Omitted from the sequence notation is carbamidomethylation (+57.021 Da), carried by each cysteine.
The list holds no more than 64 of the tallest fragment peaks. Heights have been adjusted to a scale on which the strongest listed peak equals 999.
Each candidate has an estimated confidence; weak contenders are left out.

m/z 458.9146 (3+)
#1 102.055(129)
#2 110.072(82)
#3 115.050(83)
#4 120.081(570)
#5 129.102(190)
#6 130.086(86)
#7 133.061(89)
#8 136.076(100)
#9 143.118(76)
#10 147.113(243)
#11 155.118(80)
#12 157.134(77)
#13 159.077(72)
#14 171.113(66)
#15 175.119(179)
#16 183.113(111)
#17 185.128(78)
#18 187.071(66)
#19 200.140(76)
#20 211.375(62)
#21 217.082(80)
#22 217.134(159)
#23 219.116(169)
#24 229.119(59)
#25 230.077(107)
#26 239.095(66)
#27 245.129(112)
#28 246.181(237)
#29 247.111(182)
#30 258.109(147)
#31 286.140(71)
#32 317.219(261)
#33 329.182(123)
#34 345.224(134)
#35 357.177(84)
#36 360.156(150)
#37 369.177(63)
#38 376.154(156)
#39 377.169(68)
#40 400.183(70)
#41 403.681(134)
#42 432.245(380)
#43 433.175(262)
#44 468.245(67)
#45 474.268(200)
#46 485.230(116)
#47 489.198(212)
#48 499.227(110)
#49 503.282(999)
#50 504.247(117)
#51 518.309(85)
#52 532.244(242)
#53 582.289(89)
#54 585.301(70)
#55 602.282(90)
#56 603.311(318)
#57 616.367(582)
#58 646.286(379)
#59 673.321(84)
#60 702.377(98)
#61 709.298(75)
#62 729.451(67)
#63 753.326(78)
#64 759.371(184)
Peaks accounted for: 147.113: y1 +K, 246.181: y2 +V, 317.219: y3 +A, 432.245: y4 +N(deam), 503.282: y5 +A, 616.367: y6 +L, 729.451: y7 +I, 247.111: b2 +M(ox)V, 376.154: b3 +E, 433.175: b4 +G, 532.244: b5 +V, 646.286: b6 +N, 759.371: b7 +I, 129.102: y1-H2O, 130.086: y1-NH3, 183.113: b2-CH4SO, 369.177: b4-CH4SO, 468.245: b5-CH4SO, 582.289: b6-CH4SO, 219.116: a2, 504.247: a5, 143.118: internal AV-CO, 157.134: internal LA-CO, 159.077: internal EG-CO, 171.113: internal AV, 185.128: internal LA, 187.071: internal EG, 229.119: internal VE, 258.109: internal AN(deam)A, 286.140: internal VEG, 357.177: internal AN(deam)AV, 400.183: internal EGVN, 102.055: immonium E
Match: M(ox)VEGVNILAN(deam)AVK (confidence 99%)
Modifications: oxidation on M1 and deamidation on N10 | Calculated mass: 1373.7225 Da | Share of listed intensity explained: 60% | Bond coverage: 11 of 12 | Protein: Chaperonin GroEL (groEL, Q0KDR7) | Residues: 16-28 | Precursor neutral mass: 1373.722 Da | Residues the ladder does not order: M1-V2

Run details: The sample analysed here came from Cupriavidus necator H16. Conditions of this sample: strain: H16 (DSM 428); genome: GCA_000009285.2; material: whole cells; setting: chemostat steady state; medium: minimal medium, ammonium limitation (fructose carbon source); dilution rate: 0.20 per hour. Digested with trypsin. Mass spectrometer Q Exactive HF, fragmentation HCD.